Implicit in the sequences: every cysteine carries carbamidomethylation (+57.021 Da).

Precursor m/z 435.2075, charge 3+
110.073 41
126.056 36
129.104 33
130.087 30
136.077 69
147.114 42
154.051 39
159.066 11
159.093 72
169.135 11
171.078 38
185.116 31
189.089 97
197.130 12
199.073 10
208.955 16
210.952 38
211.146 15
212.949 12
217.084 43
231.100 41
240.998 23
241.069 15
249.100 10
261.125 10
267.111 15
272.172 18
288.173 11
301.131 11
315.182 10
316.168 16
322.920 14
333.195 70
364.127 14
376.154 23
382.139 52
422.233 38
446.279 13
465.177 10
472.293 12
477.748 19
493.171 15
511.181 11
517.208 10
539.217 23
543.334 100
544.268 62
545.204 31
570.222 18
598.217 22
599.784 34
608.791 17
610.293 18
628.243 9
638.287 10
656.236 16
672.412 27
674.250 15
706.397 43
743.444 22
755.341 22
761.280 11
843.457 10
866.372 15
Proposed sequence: SEDEHYPLWK
Match probability: 0.99
Alternatives: none in contention
PTMs: none; Theoretical neutral mass: 1302.5881 Da; Error: +9.7 ppm; Share of listed intensity explained: 65%; Species: Homo sapiens; Order not fixed by the main ion series: D3-E4
Peak assignments: y1 +K at 147.114; y2 +W at 333.195; y3 +L at 446.279; y4 +P at 543.334; y4++ at 272.172; y5 +Y at 706.397; y6 +H at 843.457; y6++ at 422.233; y8++ +DE at 544.268; y9++ +E at 608.791; b2 +SE at 217.084; b5 +DEH at 598.217; b6 +Y at 761.280; y1-H2O at 129.104; y1-NH3 at 130.087; y2-H2O at 315.182; y2-NH3 at 316.168; y7-H2O++ at 477.748; y9-H2O++ at 599.784; b2-H2O at 199.073; a2 at 189.089; a5 at 570.222; internal PL at 211.146; internal EH-H2O at 249.100; internal YP at 261.125; internal EH at 267.111; internal HY at 301.131; internal DEH-H2O at 364.127; internal DEH at 382.139; internal EDEH at 511.181; internal DEHY at 545.204; Imm-H at 110.073; Imm-Y at 136.077; Imm-W at 159.093

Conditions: Derived from Homo sapiens. Protease for the digest: trypsin. Note that fragmentation was by HCD.